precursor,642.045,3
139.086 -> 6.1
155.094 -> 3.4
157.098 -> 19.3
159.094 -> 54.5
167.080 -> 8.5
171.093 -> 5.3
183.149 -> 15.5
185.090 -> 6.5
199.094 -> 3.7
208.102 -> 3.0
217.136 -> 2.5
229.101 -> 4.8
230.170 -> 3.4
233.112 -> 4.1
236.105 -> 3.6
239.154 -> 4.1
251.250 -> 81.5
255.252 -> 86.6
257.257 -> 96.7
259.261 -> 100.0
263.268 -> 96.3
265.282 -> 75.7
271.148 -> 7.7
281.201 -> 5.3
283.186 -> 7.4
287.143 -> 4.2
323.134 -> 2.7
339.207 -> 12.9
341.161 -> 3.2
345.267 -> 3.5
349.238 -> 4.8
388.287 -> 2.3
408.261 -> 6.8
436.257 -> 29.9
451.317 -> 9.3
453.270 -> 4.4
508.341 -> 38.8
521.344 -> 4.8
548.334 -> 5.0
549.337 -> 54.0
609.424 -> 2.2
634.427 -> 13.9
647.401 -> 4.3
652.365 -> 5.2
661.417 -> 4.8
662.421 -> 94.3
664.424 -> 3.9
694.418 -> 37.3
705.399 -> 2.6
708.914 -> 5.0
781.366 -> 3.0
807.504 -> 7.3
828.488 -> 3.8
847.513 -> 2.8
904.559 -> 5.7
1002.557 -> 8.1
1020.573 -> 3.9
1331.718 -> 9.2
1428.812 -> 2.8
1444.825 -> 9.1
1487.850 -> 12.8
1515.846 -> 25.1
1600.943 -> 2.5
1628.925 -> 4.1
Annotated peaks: W immonium = 159.094 | y3-17(2+) = 339.207 | a1 = 408.261 | b1 = 436.257 | y1 = 451.317 | y2 = 508.341 | a2 = 521.344 | b2 = 549.337 | a3 = 634.427 | b3 = 662.421 | y3 = 694.418 | y4 = 807.504 | b5-18 = 828.488 | y5 = 904.559 | b7-18 = 1002.557 | b7 = 1020.573
Shortlist:
1. [TMTpro]-MLLPSSSPLWGK[TMTpro] | 99%
Mods: a TMTpro tag on the N-terminus and a TMTpro tag on K12 | Chemical formula: C77[13C]14H148N16[15N]4O22S | Calculated monoisotopic mass: 1923.1149 Da | Matched intensity: 33% | Backbone bonds with an ion: 8 of 11 | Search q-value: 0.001 | Neutral mass: 1923.113 Da | Order not fixed by the main ion series: P4-S7

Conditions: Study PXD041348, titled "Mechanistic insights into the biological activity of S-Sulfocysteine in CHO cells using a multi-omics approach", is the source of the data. Material from Cricetulus griseus was analysed. Experimental condition: run type: fraction series; strain: CHO-K1 GS; material: cells; extract: tryptic peptides, high pH reversed-phase fraction; fraction: fraction 4. The digesting enzyme was trypsin. Instrument: timsTOF Pro.